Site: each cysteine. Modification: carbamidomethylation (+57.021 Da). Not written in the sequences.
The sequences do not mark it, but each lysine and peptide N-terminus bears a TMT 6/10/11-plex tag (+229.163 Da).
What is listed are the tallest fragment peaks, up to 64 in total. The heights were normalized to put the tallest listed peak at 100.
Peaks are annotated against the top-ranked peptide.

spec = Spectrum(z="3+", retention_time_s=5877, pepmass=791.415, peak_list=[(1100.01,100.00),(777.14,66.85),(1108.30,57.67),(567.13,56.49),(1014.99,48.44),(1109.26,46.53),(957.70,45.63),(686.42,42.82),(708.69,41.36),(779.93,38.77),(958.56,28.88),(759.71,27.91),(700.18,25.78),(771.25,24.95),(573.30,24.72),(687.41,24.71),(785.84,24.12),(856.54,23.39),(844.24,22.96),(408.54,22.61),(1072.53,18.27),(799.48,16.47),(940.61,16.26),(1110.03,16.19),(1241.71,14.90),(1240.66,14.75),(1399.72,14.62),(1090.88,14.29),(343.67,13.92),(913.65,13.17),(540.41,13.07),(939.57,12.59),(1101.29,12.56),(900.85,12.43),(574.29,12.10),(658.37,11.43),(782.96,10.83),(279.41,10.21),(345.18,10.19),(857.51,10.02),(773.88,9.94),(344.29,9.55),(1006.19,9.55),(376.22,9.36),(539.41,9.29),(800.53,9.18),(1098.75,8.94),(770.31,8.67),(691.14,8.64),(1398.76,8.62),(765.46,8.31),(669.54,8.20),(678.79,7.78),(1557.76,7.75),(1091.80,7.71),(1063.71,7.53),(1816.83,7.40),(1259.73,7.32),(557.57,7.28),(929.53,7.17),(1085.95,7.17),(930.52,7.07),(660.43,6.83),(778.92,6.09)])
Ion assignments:
m/z 1100.01: b18 2+
m/z 567.13: y9 2+
m/z 1014.99: y18 2+
m/z 957.70: y17 2+
m/z 686.42: y5 or b4
m/z 708.69: y12 2+
m/z 573.30: b3
m/z 785.84: precursor-H2O 3+
m/z 856.54: b6
m/z 844.24: y15 2+ or b14 2+
m/z 408.54: y6 2+
m/z 799.48: b5
m/z 940.61: b7-NH3
m/z 1240.66: b10
m/z 343.67: y5 2+ or b4 2+
m/z 540.41: y4-NH3
m/z 939.57: b7-H2O
m/z 900.85: y16 2+
m/z 574.29: b3 iso1
m/z 658.37: a4
m/z 279.41: y4 2+
m/z 345.18: b1
m/z 857.51: b6 iso1
m/z 539.41: y4-H2O
m/z 800.53: b5 iso1
m/z 1398.76: y12-NH3
m/z 1557.76: b13
m/z 557.57: y4
m/z 929.53: a7
Sequence: DNNLLGTPGESTEEELLRR
Estimated confidence: confident
Competing matches: none close
Matched intensity: 52% | Backbone bonds with an ion: 10 of 18 | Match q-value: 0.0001 | Protein: E3 ubiquitin-protein ligase RLIM (RLIM, Q9NVW2) | Residues: 49-67 | Organism: Homo sapiens | Observed mass: 2371.223 Da | Order not fixed by the main ion series: P8-E10, S11-E13, L16-R18

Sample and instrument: Sample: Homo sapiens. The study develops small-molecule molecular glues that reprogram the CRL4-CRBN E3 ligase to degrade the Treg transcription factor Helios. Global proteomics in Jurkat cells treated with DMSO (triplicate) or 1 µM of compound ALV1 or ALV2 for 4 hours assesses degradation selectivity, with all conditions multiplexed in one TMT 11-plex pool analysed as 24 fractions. Sample details: run type: fraction series; strain: Jurkat; material: cells; health: T-cell acute lymphoblastic leukemia cell line; time: 4 hours; tmt channels: vehicle (DMSO) x3, ALV1 1 µM, ALV2 1 µM; fraction: 8. Peptides were generated by digestion with trypsin. Tandem mass spectra were obtained on Orbitrap Fusion Lumos by means of CID fragmentation. Low-resolution MS/MS; allow 0.5 m/z on fragment masses.